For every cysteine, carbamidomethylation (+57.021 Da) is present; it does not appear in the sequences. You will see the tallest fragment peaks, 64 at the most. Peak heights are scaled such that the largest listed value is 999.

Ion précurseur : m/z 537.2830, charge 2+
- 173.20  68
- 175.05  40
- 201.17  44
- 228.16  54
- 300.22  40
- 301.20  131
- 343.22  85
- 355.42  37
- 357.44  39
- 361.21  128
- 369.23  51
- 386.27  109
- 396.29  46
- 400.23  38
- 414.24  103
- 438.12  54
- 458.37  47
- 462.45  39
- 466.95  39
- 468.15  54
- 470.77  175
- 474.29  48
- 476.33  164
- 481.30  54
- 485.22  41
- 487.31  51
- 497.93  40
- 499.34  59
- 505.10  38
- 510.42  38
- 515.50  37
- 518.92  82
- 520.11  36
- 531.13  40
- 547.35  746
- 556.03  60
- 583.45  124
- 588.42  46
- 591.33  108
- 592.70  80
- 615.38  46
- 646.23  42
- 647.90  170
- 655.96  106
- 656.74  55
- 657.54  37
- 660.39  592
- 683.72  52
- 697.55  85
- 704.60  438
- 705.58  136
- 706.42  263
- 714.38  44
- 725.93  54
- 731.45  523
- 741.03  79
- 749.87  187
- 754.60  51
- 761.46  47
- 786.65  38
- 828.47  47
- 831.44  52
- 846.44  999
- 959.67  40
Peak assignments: 175.05: y1+ +R | 361.21: y3+ +SV | 476.33: y4+ +D | 547.35: y5+ +A | 660.39: y6+ +L | 731.45: y7+ +A | 846.44: y8+ +D | 959.67: y9+ +I | 228.16: b3+ +GGI | 343.22: b4+ +D | 414.24: b5+ +A | 458.37: y4-H2O+ | 714.38: y7-NH3+ | 828.47: y8-H2O+ | 396.29: b5-H2O+ | 386.27: a5+ | 499.34: a6+
Best hit: GGIDALADSVR
Posterior probability: 99%
Molecular formula: C44H76N14O17 | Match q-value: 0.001 | Observed mass: 1072.551 Da

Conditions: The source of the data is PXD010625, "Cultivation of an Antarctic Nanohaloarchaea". The sample: run type: fraction series; organism: Candidatus Nanohaloarchaeum antarcticus with Halorubrum lacusprofundi (enrichment co-culture); material: cells (whole cell protein extract); extract: SDS-PAGE gel slice, in-gel trypsin digest; fraction: gel slice below 52 kDa. Protein digestion was performed with trypsin. The instrument in this experiment was Orbitrap Fusion Lumos. Low-resolution MS/MS; allow 0.5 m/z on fragment masses.